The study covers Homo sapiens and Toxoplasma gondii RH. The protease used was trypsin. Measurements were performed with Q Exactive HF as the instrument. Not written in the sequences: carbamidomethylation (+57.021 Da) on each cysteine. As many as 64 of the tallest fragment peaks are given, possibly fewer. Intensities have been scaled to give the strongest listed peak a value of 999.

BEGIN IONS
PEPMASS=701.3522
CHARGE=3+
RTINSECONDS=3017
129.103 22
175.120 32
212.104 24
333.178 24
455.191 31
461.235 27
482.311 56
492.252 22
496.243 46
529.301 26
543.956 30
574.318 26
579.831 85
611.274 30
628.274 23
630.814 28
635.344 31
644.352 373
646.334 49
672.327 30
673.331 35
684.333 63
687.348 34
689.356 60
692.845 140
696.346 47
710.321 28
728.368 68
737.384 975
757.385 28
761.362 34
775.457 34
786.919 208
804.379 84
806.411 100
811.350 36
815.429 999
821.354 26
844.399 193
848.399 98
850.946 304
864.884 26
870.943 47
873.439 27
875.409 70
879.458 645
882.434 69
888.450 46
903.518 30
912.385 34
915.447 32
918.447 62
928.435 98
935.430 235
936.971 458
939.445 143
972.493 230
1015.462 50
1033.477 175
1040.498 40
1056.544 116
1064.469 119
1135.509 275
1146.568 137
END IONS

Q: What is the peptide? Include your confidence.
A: GTADGAGVADETHQGPRPPLR [99%]

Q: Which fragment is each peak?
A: {"815.429": "y15++", "737.384": "y13++", "879.458": "y17++", "936.971": "y18++", "644.352": "y11++", "850.946": "y16++", "972.493": "y19++", "786.919": "y14++", "579.831": "y10++", "482.311": "y4", "870.943": "y17-NH3++", "775.457": "y7-NH3", "175.120": "y1", "635.344": "y11-H2O++", "455.191": "b6-H2O", "903.518": "y8-NH3", "611.274": "b8-H2O", "529.301": "y9++", "212.104": "b3-H2O"}
Probable second peptide in the scan: YTAESSDTLCPR (2+), giving y5 646.334, y6 761.362, y7 848.399, y8 935.430, y9 1064.469, y10 1135.509